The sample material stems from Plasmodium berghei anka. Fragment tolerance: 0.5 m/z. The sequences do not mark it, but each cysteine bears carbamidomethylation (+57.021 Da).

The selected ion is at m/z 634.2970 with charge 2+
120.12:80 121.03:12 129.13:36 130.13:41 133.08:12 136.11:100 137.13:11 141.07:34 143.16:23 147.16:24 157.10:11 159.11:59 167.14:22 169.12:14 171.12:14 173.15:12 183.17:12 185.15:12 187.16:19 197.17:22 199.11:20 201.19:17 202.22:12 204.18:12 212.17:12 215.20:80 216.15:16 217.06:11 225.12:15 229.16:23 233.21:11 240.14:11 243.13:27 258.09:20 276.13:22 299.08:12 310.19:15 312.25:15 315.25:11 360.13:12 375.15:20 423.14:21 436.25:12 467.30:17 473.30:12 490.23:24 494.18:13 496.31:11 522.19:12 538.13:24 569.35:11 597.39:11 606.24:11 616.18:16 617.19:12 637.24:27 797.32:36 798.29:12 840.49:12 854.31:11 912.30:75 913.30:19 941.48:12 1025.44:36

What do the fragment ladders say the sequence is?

The 2+ precursor ion, m/z 634.2970, has neutral mass 1266.579 Da.

Start at 19.018 (water plus a proton) and follow the y series from the C-terminus:
y1 147.16: +128.14 = K/Q
y2 276.13: +128.97 = E
y3 375.15: +99.02 = V
y4 490.23: +115.08 = D
y5 637.24: +147.01 = F
y6 797.32: +160.08 = C(+57.02)
y7 912.30: +114.98 = D
y8 1025.44: +113.14 = L/I
MH+ exceeds the last y ion by 242.15, corresponding to a gap that fits E + L/I, or K/Q + N (order open)

The steps fix [242.15]LDCFDVE(K/Q), where a mass stands for residues that they leave open. Read L as L or I.

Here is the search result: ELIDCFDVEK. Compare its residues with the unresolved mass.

EL weighs 242.127, for the gap of 242.15.
The peptide's calculated mass is 1266.580 Da.

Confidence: high, 99%
Peak assignments: 120.12 = immonium F | 129.13 = y1-18 | 147.16 = y1 | 215.20 = a2 | 225.12 = b2-18 | 243.13 = b2 | 258.09 = y2-18 | 276.13 = y2 | 375.15 = y3 | 490.23 = y4 | 637.24 = y5 | 797.32 = y6 | 798.29 = y6 13C | 912.30 = y7 | 913.30 = y7 13C | 1025.44 = y8